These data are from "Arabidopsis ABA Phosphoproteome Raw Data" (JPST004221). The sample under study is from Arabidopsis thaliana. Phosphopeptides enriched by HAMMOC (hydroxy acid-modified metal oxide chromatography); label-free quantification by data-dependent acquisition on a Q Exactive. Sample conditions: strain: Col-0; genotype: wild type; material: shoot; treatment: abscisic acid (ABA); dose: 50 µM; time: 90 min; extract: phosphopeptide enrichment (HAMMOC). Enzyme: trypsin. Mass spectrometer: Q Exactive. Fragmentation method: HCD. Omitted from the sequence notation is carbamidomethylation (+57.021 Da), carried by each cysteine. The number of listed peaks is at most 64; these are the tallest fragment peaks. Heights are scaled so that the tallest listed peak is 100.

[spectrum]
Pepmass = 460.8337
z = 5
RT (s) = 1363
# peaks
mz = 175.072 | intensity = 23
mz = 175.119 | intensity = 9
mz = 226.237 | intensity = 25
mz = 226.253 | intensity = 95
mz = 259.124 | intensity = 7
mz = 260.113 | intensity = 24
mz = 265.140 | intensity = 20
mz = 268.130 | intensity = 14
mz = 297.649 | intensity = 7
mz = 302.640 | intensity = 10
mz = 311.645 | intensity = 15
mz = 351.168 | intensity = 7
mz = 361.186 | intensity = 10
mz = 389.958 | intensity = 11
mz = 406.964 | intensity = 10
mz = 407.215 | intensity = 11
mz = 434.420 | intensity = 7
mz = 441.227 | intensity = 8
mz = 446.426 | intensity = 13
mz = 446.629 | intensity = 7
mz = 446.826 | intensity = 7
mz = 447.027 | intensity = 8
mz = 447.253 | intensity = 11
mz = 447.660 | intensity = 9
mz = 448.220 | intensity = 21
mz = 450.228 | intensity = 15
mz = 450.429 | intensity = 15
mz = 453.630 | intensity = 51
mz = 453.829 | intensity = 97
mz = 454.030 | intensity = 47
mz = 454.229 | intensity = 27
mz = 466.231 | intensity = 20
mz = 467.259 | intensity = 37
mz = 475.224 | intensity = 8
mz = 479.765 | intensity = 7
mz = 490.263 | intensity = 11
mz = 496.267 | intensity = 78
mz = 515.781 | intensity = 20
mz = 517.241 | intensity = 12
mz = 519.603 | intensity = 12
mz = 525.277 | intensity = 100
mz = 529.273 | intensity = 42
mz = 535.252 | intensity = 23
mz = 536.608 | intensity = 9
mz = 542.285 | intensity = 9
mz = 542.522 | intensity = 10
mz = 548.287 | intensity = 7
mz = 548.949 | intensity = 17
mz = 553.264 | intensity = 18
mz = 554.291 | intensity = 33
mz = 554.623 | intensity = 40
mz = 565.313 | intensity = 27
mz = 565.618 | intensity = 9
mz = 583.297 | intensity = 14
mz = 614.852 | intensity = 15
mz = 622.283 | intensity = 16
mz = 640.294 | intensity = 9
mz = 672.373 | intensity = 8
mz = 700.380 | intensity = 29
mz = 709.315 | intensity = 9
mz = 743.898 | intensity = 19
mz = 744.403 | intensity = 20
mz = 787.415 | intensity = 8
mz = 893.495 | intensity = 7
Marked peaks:
* 175.119 = y1 +R
* 361.186 = y3 +GE
* 529.273 = y5 +PA
* 265.140 = y5++
* 893.495 = y8 +HVK
* 447.253 = y8++
* 515.781 = y9++ +H
* 565.313 = y10++ +V
* 614.852 = y11++ +V
* 700.380 = y13++ +GN
* 467.259 = y13+++
* 743.898 = y14++ +S
* 496.267 = y14+++
* 787.415 = y15++ +S
* 525.277 = y15+++
* 554.291 = y16+++ +S
* 583.297 = y17+++ +S
* 466.231 = b5
* 553.264 = b6 +S
* 640.294 = b7 +S
* 448.220 = b5-H2O
* 535.252 = b6-H2O
* 622.283 = b7-H2O
* 709.315 = b8-H2O
* 175.072 = int SS
* 554.623 = y16+++ iso1
* 744.403 = y14++ iso1
Hits: {"PPPSSSSSSSGNVVHHVKPAGER": "high, 99%"}
Formula: C96H154N32O34 | Precursor error: +0.7 ppm | Specificity: one end was not made by the enzyme